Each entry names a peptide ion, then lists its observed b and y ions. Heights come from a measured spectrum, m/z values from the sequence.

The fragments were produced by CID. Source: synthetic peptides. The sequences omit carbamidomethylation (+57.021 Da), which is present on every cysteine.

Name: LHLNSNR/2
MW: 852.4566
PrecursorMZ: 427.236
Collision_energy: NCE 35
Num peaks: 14
175.12 20 y_1
251.15 655 b_2
283.16 1 b_5^2
289.16 11 y_2
340.18 8 b_6^2
364.23 173 b_3
370.69 566 y_6^2
376.19 80 y_3
478.28 24 b_4
490.24 247 y_4
565.31 10 b_5
603.32 999 y_5
679.35 19 b_6
740.38 8 y_6

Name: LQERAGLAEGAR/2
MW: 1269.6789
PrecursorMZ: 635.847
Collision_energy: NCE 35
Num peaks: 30
242.15 94 b_2
246.16 11 y_2
303.18 587 y_3
308.67 7 y_6^2
337.19 6 y_7^2
371.19 43 b_3
384.72 2 b_7^2
420.24 12 b_8^2
432.22 79 y_4
450.75 607 y_9^2
484.76 24 b_9^2
503.26 181 y_5
513.27 42 b_10^2
515.28 132 y_10^2
527.29 182 b_4
548.79 9 b_11^2
579.30 78 y_11^2
598.33 94 b_5
616.34 87 y_6
655.35 62 b_6
673.36 359 y_7
744.40 540 y_8
768.44 155 b_7
839.47 233 b_8
900.50 6 y_9
968.52 999 b_9
1025.54 119 b_10
1029.54 9 y_10
1096.57 316 b_11
1157.60 1 y_11

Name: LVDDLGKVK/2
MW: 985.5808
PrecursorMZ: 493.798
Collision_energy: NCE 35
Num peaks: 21
147.11 16 y_1
213.16 187 b_2
216.15 1 y_4^2
246.18 28 y_2
272.69 1 y_5^2
328.19 59 b_3
330.21 11 y_6^2
371.21 1 b_7^2
374.28 16 y_3
387.72 122 y_7^2
431.30 147 y_4
437.26 145 y_8^2
443.21 97 b_4
544.38 154 y_5
556.30 28 b_5
613.32 9 b_6
659.41 131 y_6
741.41 37 b_7
774.44 999 y_7
840.48 84 b_8
873.50 42 y_8

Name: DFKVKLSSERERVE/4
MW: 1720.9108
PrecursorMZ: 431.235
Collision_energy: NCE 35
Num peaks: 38
148.06 19 y_1
196.10 1 b_3^2
202.12 10 y_3^2
230.13 4 y_5^3
244.49 2 b_6^3
247.13 5 y_2
263.10 37 b_2
273.14 1 y_6^3
302.15 5 y_7^3
302.51 2 b_8^3
309.68 34 b_5^2
331.16 4 y_8^3
344.69 46 y_5^2
345.52 22 b_9^3
366.23 65 b_6^2
368.86 218 y_9^3
391.20 28 b_3
409.21 27 y_6^2
411.56 64 y_10^3
444.58 250 y_11^3
452.73 185 y_7^2
453.26 185 b_8^2
490.27 96 b_4
492.60 15 b_12^3
496.24 999 y_8^2
517.78 9 b_9^2
532.27 41 y_4
536.30 420 y_13^3
552.79 455 y_9^2
616.83 85 y_10^2
618.36 71 b_5
660.35 3 b_11^2
666.37 140 y_11^2
688.37 1 y_5
730.41 9 y_12^2
731.45 5 b_6
818.48 1 b_7
1104.56 1 y_9

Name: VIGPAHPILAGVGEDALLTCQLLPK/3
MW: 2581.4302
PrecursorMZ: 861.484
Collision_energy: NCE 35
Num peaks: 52
244.17 24 y_2
270.18 1 b_3
288.17 1 b_6^2
357.25 79 y_3
367.23 3 b_4
393.24 1 b_8^2
430.24 4 y_7^2
438.27 5 b_5
470.33 13 y_4
485.30 6 b_10^2
543.32 6 y_9^2
563.34 10 b_12^2
575.33 6 b_6
598.39 21 y_5
636.36 8 y_11^2
656.37 10 b_14^2
672.38 4 b_7
729.39 11 y_13^2
749.41 44 b_16^2
758.42 43 y_6
785.47 14 b_8
805.95 82 b_17^2
807.43 21 y_15^2
898.55 9 b_9
899.49 9 y_17^2
913.01 29 b_19^2
969.59 4 b_10
972.55 42 y_8
993.03 13 b_20^2
1004.56 19 y_19^2
1026.61 8 b_11
1057.06 48 b_21^2
1073.09 8 y_20^2
1085.64 74 y_9
1108.61 4 y_21^2
1113.60 530 b_22^2
1125.68 11 b_12
1156.68 19 y_10
1170.14 999 b_23^2
1182.70 5 b_13
1185.65 8 y_23^2
1218.67 22 b_24^2
1271.70 3 y_11
1311.74 6 b_14
1400.75 2 y_12
1426.77 4 b_15
1457.77 2 y_13
1497.81 3 b_16
1556.84 2 y_14
1610.89 2 b_17
1723.97 2 b_18
1825.02 1 b_19

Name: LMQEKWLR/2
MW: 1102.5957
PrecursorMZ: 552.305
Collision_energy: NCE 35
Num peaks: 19
175.12 74 y_1
245.13 106 b_2
288.20 143 y_2
301.69 17 y_4^2
366.21 1 y_5^2
373.19 104 b_3
408.71 2 b_6^2
430.24 342 y_6^2
465.25 6 b_7^2
474.28 622 y_3
495.76 999 y_7^2
502.23 163 b_4
602.38 459 y_4
630.33 57 b_5
731.42 479 y_5
816.41 91 b_6
859.48 880 y_6
929.49 141 b_7
990.52 38 y_7

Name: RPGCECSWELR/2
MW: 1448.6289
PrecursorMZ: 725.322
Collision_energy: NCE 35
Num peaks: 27
254.16 149 b_2
288.20 508 y_2
300.63 9 b_5^2
311.18 36 b_3
345.68 6 y_5^2
380.65 9 b_6^2
417.25 23 y_3
424.16 13 b_7^2
471.21 29 b_4
490.22 20 y_7^2
570.23 32 y_8^2
581.72 91 b_9^2
600.26 162 b_5
603.32 139 y_4
638.27 69 b_10^2
647.27 386 y_10^2
690.36 111 y_5
760.29 37 b_6
847.32 78 b_7
850.39 196 y_6
979.43 45 y_7
1033.40 158 b_8
1139.46 31 y_8
1162.44 999 b_9
1196.48 379 y_9
1275.52 249 b_10
1293.54 265 y_10